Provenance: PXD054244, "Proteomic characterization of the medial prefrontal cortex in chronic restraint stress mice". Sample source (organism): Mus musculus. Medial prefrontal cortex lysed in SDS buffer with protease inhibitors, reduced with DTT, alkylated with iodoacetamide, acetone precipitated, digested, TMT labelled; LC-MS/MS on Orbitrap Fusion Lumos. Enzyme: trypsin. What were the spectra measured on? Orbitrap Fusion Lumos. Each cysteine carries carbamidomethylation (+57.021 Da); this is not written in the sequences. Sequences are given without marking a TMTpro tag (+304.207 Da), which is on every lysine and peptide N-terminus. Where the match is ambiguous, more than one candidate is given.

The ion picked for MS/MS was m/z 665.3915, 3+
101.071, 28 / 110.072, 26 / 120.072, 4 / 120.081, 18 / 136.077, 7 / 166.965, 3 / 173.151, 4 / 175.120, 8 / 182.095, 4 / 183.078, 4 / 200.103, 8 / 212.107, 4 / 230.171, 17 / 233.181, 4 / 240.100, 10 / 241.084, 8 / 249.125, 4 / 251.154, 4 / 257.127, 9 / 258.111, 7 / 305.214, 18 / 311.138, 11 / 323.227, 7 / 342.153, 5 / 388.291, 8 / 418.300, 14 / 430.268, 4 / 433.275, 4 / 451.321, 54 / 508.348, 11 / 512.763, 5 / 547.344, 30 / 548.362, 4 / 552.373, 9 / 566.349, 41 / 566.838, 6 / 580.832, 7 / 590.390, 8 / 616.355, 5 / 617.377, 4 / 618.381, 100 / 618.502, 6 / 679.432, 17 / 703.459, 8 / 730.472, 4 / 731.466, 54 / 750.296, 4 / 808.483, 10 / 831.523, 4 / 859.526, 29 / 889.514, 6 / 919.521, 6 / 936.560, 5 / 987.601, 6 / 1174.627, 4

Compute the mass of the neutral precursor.
The m/z less the proton mass (1.00728), all multiplied by 3, is 1993.153 Da.

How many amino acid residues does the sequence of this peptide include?
Residue count: 12.

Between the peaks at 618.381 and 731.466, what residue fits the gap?
The difference is 113.085, which corresponds to leucine or isoleucine (L/I), residue mass 113.084.

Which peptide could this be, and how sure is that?
LEALQQAQEIDK, very high, 99%

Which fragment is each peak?
101.071,imm Q
200.103,QA internal
240.100,QE-H2O internal
257.127,QQ internal
258.111,QE internal
305.214,whole tag
418.300,b1
451.321,y1
547.344,b2
566.349,y2
590.390,a3
618.381,b3
679.432,y3
731.466,b4
808.483,y4
859.526,b5

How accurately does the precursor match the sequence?
Against the calculated m/z of 665.3853, the error is +9.3 ppm.

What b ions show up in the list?
b1, b2, b3, b4 and b5.

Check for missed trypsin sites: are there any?
It has none.